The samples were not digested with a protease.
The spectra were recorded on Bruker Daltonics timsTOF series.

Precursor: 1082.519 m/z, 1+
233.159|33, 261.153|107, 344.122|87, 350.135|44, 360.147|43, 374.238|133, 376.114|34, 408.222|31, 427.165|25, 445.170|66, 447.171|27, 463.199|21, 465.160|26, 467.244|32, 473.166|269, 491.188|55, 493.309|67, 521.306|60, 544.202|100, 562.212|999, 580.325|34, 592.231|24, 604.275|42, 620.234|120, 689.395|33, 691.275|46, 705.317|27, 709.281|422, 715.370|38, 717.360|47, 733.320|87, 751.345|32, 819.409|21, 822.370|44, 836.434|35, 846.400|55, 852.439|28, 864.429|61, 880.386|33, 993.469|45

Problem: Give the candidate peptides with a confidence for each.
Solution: FLLFPDMEA
Confidence: near certain, 99%

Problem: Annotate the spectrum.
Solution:
  562.212 y5
  709.281 y6
  473.166 internal-PDME
  374.238 b3
  261.153 b2
  544.202 y5-H2O
  344.122 internal-PDM
  493.309 a4
  864.429 b7
  521.306 b4
  846.400 b7-H2O
  491.188 internal-FPDM
  691.275 y6-H2O
  993.469 b8
  822.370 y7
  350.135 y3
  360.147 internal-FPD
  715.370 b6-H2O
  836.434 a7
  376.114 internal-DME
  233.159 a2
  465.160 y4

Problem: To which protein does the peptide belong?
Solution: Complement C1q subcomponent subunit B (C1QB, P02746), residues 245 to 253.

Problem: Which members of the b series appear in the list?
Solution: b2, b3, b4, b7 and b8.